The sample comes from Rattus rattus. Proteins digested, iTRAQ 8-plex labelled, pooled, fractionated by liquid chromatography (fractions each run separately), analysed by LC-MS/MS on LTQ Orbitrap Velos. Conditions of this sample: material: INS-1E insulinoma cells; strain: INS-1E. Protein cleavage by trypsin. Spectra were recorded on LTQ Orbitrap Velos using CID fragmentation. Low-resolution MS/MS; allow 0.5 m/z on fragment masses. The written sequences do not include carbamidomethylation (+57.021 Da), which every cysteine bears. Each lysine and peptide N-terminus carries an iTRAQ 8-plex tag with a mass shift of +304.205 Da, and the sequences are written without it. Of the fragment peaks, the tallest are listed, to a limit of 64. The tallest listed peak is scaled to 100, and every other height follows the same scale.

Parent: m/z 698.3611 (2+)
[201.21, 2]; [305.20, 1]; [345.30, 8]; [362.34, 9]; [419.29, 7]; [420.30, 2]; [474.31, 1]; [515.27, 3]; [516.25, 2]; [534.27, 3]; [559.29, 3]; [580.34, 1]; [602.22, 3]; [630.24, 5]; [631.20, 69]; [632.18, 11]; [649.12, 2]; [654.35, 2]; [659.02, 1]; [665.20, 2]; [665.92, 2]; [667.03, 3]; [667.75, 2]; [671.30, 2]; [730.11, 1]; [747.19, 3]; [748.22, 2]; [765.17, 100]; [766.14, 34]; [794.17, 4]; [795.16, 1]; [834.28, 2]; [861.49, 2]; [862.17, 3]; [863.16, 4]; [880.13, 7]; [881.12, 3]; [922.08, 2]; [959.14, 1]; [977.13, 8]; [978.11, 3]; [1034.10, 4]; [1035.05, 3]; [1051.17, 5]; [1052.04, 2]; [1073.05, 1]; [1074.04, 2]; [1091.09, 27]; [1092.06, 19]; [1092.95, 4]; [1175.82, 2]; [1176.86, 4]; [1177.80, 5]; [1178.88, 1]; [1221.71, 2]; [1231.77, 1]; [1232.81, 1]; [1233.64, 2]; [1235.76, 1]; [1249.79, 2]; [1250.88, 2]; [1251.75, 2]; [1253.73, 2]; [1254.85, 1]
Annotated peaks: y_3 at 345.30; y_5 at 602.22; y_6 at 765.17; y_7 at 880.13; y_8 at 977.13; b_1 at 362.34; b_2 at 419.29; b_4 at 631.20; b_5 at 794.17; b_6 at 922.08; b_7 at 1051.17; y_6-H2O at 747.19; y_7-H2O at 862.17; y_7-NH3 at 863.16; b_8-NH3 at 1091.09; b_2 isotope at 420.30; b_4 isotope at 632.18; y_6 isotope at 766.14; b_5 isotope at 795.16; y_7 isotope at 881.12; y_8 isotope at 978.11; b_7 isotope at 1052.04; b_8-NH3 isotope at 1092.06
ID: GGPN[Deamidated]YQEGLR
How sure: 0.99
Not ruled out: nothing close
Elemental formula: C53[13C]7H94N17[15N]O20; Error: -1.5 ppm; Matched intensity: 79%; Protein: ATP-citrate synthase (Acly, P16638); Observed mass: 1394.708 Da